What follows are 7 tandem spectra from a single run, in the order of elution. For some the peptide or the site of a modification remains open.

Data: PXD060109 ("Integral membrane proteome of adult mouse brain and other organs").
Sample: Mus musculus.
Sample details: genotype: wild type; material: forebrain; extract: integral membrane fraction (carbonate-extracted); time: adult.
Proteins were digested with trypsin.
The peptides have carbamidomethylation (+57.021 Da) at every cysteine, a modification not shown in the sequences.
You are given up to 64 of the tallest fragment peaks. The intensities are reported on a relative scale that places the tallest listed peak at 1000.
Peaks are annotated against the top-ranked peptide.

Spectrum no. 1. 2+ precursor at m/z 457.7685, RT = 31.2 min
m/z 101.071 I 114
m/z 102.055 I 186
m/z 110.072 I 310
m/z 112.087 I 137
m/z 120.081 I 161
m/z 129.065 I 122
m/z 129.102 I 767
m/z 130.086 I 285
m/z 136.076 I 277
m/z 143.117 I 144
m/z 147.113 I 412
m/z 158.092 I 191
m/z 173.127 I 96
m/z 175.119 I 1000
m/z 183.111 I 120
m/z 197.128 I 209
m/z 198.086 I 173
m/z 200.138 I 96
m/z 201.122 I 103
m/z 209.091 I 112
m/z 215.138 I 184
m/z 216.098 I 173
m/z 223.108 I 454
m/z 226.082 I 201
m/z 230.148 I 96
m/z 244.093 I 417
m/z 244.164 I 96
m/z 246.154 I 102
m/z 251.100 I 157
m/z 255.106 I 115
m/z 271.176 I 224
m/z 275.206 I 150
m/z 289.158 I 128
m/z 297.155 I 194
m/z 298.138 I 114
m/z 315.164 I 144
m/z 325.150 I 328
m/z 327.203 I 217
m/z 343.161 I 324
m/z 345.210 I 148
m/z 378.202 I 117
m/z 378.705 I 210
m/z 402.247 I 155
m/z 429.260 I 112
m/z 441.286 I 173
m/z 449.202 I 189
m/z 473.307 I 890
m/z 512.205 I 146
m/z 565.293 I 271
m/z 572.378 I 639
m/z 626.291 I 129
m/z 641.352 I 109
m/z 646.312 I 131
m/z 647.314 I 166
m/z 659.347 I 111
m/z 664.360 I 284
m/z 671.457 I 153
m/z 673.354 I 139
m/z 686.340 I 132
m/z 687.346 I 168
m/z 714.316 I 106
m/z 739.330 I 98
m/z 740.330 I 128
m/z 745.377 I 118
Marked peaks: 129.102: y1-H2O | 130.086: y1-NH3 | 147.113: y1 | 216.098: a2 | 226.082: b2-H2O | 244.093: b2 | 275.206: y2 | 315.164: a3 | 325.150: b3-H2O | 327.203: int(PTK) | 343.161: b3 | 473.307: y4 | 572.378: y5
Best candidate: (+27.99)-NTVVPTKK [75%]; else NT(+27.99)VVPTKK [15%]
Protein: Endoplasmic reticulum chaperone BiP (Hspa5, P20029)

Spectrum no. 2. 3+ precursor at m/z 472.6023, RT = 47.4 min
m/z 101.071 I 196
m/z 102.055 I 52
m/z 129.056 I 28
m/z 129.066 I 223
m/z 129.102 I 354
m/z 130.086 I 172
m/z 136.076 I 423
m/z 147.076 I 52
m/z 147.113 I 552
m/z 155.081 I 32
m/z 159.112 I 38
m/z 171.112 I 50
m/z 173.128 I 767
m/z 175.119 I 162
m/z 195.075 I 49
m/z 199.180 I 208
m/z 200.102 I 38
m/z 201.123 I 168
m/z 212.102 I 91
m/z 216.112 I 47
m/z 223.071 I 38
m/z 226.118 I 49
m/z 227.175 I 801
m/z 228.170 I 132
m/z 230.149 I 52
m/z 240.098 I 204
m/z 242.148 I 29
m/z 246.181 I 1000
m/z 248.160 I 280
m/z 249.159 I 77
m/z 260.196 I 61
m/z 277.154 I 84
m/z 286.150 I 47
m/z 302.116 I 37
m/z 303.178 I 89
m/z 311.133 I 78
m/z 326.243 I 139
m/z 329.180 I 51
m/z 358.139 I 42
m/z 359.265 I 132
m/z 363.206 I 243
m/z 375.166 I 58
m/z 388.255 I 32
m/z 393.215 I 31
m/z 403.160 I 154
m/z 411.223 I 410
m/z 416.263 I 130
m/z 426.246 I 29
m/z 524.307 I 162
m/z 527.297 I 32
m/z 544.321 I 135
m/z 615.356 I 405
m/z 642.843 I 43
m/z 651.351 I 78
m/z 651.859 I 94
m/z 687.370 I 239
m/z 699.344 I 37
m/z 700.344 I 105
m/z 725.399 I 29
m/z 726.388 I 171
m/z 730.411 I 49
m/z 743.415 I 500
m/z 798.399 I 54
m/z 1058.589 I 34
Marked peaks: 101.071: imm(Q) | 102.055: imm(E) | 129.102: y1-H2O | 130.086: y1-NH3 | 147.113: y1 | 159.112: y3 2+ | 171.112: b2 | 228.170: y2-H2O | 230.149: a3 | 242.148: int(VAA) | 246.181: y2 | 329.180: int(EAK) | 388.255: y4 | 642.843: y13-NH3 2+ | 651.351: y13 2+ | 651.859: y13 2+ 13C | 730.411: y7 | 1058.589: y10
Best candidate: IGSVEAKDQVAAVK via the M+1 peak [99%]
Matched intensity: 29%
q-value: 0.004
Protein: Inactive dipeptidyl peptidase 10 (Dpp10, Q6NXK7)

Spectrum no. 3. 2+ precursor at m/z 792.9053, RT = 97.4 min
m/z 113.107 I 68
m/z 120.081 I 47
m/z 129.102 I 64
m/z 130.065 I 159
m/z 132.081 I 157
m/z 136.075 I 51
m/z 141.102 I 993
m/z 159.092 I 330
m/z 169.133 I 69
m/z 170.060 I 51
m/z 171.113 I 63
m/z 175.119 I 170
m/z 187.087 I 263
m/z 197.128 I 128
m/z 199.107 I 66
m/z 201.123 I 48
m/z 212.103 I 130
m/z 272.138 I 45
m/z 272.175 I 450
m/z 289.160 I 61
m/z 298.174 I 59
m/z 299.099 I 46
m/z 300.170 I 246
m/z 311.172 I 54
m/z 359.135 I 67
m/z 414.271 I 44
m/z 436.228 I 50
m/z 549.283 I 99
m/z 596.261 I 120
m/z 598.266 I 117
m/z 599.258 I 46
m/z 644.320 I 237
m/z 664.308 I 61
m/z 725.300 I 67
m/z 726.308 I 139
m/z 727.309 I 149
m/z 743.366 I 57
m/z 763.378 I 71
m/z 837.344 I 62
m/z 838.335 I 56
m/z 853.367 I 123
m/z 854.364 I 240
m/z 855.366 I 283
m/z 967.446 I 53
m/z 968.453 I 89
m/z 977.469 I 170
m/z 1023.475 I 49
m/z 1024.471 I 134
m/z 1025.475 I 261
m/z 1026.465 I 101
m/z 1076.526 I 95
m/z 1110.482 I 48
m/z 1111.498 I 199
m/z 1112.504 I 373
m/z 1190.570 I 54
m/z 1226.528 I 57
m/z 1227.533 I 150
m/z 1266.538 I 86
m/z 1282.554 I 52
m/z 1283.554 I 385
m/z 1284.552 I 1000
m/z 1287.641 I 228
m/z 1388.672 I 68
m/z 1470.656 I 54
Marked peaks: 169.133: a2 | 175.119: y1 | 197.128: b2 | 298.174: b3 | 549.283: y4 | 644.320: y11 2+ | 664.308: y5 | 743.366: y13 2+ | 763.378: y6 | 977.469: y8 | 1076.526: y9 | 1190.570: y10 | 1287.641: y11 | 1388.672: y12
Best candidate: VPTPNVS(+27.99)VVDLTCR [90%]
Precursor error: -1.1 ppm
Matched intensity: 16%
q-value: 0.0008

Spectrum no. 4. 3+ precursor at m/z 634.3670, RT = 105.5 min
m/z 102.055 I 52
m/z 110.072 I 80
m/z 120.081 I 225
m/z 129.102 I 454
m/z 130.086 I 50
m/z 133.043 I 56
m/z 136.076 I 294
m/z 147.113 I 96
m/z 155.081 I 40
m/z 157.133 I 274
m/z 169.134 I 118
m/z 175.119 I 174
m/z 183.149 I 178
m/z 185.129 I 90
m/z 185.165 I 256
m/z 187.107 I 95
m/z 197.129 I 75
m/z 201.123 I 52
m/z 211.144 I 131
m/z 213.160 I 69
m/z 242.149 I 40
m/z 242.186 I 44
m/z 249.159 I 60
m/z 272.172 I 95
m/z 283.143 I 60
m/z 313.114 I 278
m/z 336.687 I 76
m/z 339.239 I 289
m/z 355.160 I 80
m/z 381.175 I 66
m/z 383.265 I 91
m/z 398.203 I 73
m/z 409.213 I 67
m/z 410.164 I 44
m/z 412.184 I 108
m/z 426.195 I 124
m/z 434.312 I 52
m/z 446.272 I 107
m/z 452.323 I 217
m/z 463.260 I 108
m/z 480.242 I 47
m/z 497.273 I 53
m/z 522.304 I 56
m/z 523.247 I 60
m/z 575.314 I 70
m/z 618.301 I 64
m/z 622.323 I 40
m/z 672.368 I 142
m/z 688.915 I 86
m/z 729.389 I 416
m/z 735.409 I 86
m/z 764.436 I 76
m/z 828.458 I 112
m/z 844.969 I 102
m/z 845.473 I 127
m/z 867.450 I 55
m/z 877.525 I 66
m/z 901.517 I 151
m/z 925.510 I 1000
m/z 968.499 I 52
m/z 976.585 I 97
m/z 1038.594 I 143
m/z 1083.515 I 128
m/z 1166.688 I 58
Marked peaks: 102.055: imm(E) | 155.081: int(GP) | 169.134: int(PV-CO) | 175.119: y1 | 183.149: int(PI-CO) | 185.165: a2 | 197.129: int(PV) | 211.144: int(PI) | 213.160: b2 | 242.186: int(IK) | 313.114: int(D(-18.01)SGA) | 336.687: y6 2+ | 339.239: int(PIK) | 355.160: int(LD(-18.01)SG) | 446.272: y4 | 452.323: int(PIKI) | 463.260: y9 2+ | 480.242: int(PVGPE) | 575.314: y5 | 622.323: b7 | 672.368: y6 | 688.915: y13 2+ | 729.389: y7 | 735.409: b8 | 828.458: y8 | 844.969: y17 2+ | 845.473: y17 2+ 13C | 901.517: y18 2+ | 925.510: y9 | 976.585: b10 | 1038.594: y10 | 1166.688: y11
Best candidate: VLD(-18.01)SGAPIKIPVGPETLGR [55%]; else VLDS(-18.01)GAPIKIPVGPETLGR [30%]
Protein: ATP synthase F(1) complex catalytic subunit beta, mitochondrial (Atp5f1b, P56480)

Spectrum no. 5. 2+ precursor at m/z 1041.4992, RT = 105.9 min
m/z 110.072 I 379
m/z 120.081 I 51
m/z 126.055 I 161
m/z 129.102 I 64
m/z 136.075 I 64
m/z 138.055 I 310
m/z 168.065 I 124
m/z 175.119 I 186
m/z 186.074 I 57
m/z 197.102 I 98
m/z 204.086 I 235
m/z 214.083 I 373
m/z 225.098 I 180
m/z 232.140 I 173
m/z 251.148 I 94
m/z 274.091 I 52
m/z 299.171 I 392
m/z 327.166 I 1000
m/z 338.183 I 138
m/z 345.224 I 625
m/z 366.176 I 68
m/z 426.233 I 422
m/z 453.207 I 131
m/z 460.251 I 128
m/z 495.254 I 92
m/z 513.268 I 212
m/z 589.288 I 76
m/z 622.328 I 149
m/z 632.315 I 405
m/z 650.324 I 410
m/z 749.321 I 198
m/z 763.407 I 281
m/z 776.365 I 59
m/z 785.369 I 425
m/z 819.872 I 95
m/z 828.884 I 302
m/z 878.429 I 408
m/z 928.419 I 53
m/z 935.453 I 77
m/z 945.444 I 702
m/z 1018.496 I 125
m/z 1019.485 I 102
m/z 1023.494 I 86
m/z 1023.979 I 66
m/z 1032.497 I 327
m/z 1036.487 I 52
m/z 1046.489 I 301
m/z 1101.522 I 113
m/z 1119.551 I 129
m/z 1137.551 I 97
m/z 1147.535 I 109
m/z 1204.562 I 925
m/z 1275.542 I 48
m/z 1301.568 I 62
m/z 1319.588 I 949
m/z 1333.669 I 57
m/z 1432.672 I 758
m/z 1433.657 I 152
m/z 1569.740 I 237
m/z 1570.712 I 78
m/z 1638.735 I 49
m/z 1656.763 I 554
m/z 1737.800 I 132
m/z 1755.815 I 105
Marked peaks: 110.072: imm(H) | 175.119: y1 | 197.102: int(SH-CO) | 214.083: b2 | 225.098: int(SH) | 232.140: y2 | 251.148: int(HL) | 299.171: a3 | 327.166: b3 | 338.183: int(SHL) | 345.224: y3 | 366.176: int(HLD) | 426.233: b4 | 453.207: int(SHLD) | 460.251: y4 | 495.254: b5-H2O | 513.268: b5 | 589.288: y5 | 622.328: a6 | 632.315: b6-H2O | 650.324: b6 | 749.321: y6 | 763.407: b7 | 776.365: y14-H2O 2+ | 785.369: y14 2+ | 819.872: y15-H2O 2+ | 828.884: y15 2+ | 878.429: b8 | 928.419: y8-NH3 | 935.453: b9 | 945.444: y8 | 1018.496: b10-H2O | 1019.485: b10-NH3 | 1032.497: parent-H2O 2+ | 1046.489: y9 | 1119.551: b11-H2O | 1137.551: b11 | 1147.535: y10 | 1204.562: y11 | 1301.568: y12-H2O | 1319.588: y12 | 1333.669: b13 | 1432.672: y13 | 1569.740: y14 | 1638.735: y15-H2O | 1656.763: y15 | 1755.815: y16
Best candidate: (+27.99)-NALVSHLDGTTPVCEDIGR [85%]
Precursor error: -0.4 ppm
Matched intensity: 88%
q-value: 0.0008
Protein: Cytochrome b-c1 complex subunit 1, mitochondrial (Uqcrc1, Q9CZ13)

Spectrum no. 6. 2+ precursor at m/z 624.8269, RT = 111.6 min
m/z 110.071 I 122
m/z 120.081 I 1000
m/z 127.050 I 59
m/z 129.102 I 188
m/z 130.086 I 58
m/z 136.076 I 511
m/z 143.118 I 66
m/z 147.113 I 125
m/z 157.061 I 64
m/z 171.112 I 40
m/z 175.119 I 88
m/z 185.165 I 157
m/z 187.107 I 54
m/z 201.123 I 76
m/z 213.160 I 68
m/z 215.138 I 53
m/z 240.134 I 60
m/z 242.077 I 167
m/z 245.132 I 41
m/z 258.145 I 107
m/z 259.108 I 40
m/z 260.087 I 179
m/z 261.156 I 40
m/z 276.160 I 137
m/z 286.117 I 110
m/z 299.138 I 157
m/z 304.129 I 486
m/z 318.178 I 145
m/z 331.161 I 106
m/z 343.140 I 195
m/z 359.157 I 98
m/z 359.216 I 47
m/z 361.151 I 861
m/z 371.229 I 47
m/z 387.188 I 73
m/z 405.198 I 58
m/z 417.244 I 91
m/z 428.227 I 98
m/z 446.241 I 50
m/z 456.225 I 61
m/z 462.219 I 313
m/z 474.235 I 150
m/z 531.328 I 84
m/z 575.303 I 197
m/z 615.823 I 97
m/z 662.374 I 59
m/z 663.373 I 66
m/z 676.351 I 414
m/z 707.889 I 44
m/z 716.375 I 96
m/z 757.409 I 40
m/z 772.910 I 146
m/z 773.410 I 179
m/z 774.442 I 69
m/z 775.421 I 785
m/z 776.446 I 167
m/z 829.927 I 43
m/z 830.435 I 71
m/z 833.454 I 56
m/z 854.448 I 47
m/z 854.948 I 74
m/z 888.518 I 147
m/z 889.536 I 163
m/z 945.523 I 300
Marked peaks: 120.081: imm(F) | 129.102: y1-H2O | 130.086: y1-NH3 | 143.118: int(GI-CO) | 147.113: y1 | 157.061: b1 | 171.112: int(GI) | 185.165: int(IV-CO) | 201.123: int(VT) | 213.160: int(IV) | 215.138: int(TI) | 258.145: y2-H2O | 286.117: b2-H2O | 304.129: b2 | 343.140: b3-H2O | 361.151: b3 | 371.229: int(GIVT) | 387.188: y3-H2O | 405.198: y3 | 446.241: a4 | 456.225: b4-H2O | 462.219: y4 | 474.235: b4 | 575.303: y5 | 615.823: parent-H2O 2+ | 676.351: y6 | 757.409: y7-H2O | 775.421: y7 | 945.523: y9
Best candidate: (+27.99)-QFGIVTIGEEK [90%]
Precursor error: -0.4 ppm
Matched intensity: 62%
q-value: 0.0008
Protein: Neuronal membrane glycoprotein M6-a (Gpm6a, P35802)

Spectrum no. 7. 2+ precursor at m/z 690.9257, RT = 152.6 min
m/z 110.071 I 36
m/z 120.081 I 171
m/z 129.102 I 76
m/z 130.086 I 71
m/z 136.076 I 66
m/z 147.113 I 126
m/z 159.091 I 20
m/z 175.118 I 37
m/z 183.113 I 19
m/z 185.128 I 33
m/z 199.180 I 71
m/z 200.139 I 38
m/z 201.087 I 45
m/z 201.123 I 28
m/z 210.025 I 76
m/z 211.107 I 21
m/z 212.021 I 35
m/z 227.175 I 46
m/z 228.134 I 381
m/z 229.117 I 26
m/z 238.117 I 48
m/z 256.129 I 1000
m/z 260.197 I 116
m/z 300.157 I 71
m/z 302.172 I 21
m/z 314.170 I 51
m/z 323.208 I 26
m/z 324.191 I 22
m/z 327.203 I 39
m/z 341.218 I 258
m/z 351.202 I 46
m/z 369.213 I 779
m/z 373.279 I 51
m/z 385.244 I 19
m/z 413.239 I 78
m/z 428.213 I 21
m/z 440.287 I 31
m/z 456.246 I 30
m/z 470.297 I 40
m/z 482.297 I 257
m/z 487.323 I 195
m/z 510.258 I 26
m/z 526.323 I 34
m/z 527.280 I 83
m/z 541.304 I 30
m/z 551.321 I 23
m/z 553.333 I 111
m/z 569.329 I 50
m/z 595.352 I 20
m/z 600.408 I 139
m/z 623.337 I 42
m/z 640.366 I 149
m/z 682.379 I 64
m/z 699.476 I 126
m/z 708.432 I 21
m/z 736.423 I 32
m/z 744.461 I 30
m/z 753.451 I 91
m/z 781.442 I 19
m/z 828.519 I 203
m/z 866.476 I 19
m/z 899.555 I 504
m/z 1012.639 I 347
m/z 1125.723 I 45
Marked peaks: 129.102: y1-H2O | 130.086: y1-NH3 | 147.113: y1 | 185.128: int(LA) | 199.180: int(LL-CO) | 201.087: int(AE) | 201.123: int(EV-CO) | 211.107: int(EV-H2O) | 227.175: int(LL) | 228.134: a2 | 229.117: int(EV) | 238.117: b2-H2O | 256.129: b2 | 260.197: y2 | 300.157: int(AEV) | 314.170: int(LAE) | 327.203: int(VIN) | 341.218: a3 | 351.202: b3-H2O | 369.213: b3 | 373.279: y3 | 413.239: int(LAEV) | 440.287: int(VINI) | 456.246: int(EVIN) | 470.297: y4-NH3 | 482.297: b4 | 487.323: y4 | 553.333: b5 | 600.408: y5 | 682.379: b6 | 699.476: y6 | 753.451: a7 | 781.442: b7 | 828.519: y7 | 899.555: y8 | 1012.639: y9 | 1125.723: y10
Best candidate: (+27.99)-NLLLAEVINIIK [85%]
Precursor error: -1.4 ppm
Matched intensity: 83%
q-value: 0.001
Protein: 4-aminobutyrate aminotransferase, mitochondrial (Abat, P61922)